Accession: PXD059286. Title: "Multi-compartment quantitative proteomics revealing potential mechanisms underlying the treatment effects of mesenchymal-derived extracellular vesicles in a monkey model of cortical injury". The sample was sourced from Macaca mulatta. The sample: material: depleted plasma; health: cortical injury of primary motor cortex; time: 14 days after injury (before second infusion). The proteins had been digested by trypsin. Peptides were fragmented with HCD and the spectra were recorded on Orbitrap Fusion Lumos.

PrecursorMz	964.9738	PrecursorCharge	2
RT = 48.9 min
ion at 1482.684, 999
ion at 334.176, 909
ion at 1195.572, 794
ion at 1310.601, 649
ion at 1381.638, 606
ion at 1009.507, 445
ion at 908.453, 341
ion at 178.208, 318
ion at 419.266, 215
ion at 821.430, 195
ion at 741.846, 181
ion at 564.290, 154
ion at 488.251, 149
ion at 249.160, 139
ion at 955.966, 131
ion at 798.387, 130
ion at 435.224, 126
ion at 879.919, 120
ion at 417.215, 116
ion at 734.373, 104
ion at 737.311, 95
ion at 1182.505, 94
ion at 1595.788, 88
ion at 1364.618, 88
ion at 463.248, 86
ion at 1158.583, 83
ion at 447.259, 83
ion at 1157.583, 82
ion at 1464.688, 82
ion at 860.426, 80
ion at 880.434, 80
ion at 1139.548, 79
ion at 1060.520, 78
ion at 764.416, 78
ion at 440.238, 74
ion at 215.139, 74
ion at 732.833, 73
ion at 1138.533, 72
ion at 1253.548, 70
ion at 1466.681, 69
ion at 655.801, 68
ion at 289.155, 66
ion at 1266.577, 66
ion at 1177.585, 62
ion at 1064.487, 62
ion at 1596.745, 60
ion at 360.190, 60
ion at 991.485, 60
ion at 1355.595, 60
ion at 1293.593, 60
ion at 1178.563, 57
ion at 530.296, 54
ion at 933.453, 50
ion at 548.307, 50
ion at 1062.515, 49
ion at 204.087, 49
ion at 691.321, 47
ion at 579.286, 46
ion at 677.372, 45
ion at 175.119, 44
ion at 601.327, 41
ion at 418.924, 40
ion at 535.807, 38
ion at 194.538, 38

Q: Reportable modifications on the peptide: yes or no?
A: Yes. Modification(s): carbamidomethylation on C16.

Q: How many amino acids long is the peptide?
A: 18 residues.

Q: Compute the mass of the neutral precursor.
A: 1927.933 Da, i.e. (m/z − 1.00728) × 2.

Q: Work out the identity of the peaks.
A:
215.14  int(IT)
334.18  b3
419.27  a4
435.22  int(GYIT)
447.26  b4
463.25  y3
530.30  b5-H2O
548.31  b5
564.29  y4
601.33  b6-H2O
655.80  y12++
677.37  y5
691.32  y13++
732.83  y14-H2O++
734.37  b7
741.85  y14++
764.42  y6
798.39  y15++
821.43  y7
879.92  y16++
908.45  y8
955.97  precursor-H2O++
1009.51  y9
1195.57  y11
1310.60  y12
1364.62  y13-NH3
1381.64  y13
1464.69  y14-H2O
1482.68  y14

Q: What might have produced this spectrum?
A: LGYITADGETSGSITC(cam)RK
Probability: 0.99

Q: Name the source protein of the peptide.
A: Complement factor H (CFH, H9H3P6), residues 479 to 496; number of other genes with the same peptide: 1.

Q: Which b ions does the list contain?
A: b3, b4, b5 and b7.